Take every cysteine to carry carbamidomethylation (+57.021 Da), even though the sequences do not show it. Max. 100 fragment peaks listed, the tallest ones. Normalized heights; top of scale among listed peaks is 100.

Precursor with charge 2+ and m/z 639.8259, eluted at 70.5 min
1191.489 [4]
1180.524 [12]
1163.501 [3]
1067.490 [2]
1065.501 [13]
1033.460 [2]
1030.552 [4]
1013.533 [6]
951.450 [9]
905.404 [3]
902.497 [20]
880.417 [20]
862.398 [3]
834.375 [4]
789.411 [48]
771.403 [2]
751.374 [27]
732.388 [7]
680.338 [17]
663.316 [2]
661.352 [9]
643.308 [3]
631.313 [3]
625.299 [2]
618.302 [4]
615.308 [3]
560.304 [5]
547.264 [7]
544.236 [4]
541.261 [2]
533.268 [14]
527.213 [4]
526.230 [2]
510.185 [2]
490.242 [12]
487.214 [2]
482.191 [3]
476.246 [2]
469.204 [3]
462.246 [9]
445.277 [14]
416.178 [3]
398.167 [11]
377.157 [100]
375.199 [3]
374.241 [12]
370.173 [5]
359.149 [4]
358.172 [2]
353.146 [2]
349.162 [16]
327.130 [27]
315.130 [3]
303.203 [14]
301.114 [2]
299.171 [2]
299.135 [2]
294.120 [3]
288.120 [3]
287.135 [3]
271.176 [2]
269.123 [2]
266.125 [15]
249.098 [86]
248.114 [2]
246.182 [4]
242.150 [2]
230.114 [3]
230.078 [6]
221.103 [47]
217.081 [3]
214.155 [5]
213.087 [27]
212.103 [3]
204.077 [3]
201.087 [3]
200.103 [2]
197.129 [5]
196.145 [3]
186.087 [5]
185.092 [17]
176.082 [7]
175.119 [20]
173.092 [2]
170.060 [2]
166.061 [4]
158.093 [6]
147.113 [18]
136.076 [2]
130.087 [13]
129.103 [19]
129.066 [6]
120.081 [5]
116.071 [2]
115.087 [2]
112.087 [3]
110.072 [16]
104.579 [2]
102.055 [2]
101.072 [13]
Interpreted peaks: b3 at 377.157 | b2 at 249.098 | y9 at 789.411 | a2 at 221.103 | y10 at 902.497 | y1-H2O at 129.103 | y1 at 147.113 | a3 at 349.162 | H immonium at 110.072 | internal HQ at 266.125 | y5 at 445.277 | y3 at 303.203 | y1-NH3 at 130.087 | Q immonium at 101.072 | b4 at 490.242 | y4 at 374.241 | a4 at 462.246 | y7 at 661.352 | y8 at 732.388 | b5 at 547.264 | internal GA at 129.066 | y11-NH3 at 1013.533 | internal QI-CO at 214.155 | y6 at 560.304 | b8 at 834.375 | y2 at 246.182 | y11 at 1030.552 | b3-H2O at 359.149 | b6 at 618.302 | internal DAAG at 315.130 | internal GAT at 230.114 | internal TD at 217.081 | b9 at 905.404 | parent-NH3^2 at 631.313 | internal ATD at 288.120 | internal GAT-H2O at 212.103 | internal QIG at 299.171 | internal AT at 173.092 | internal QI at 242.150 | internal AAG at 200.103 | y9-H2O at 771.403
What it could be:
* (-17.03)-QHQIGATDAAGVK - 99%
PTMs: cyclisation to pyroglutamate on the N-terminus
Chemical formula: C54H87N17O19
Mass error: +0.7 ppm
Source protein: Malate synthase G (glcB, Q7WR61)
Precursor neutral mass: 1277.637 Da

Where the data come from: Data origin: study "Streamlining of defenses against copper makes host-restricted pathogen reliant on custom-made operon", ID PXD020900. Sampled organism(s): Bordetella bronchiseptica. Digested with trypsin. The instrument was Q Exactive.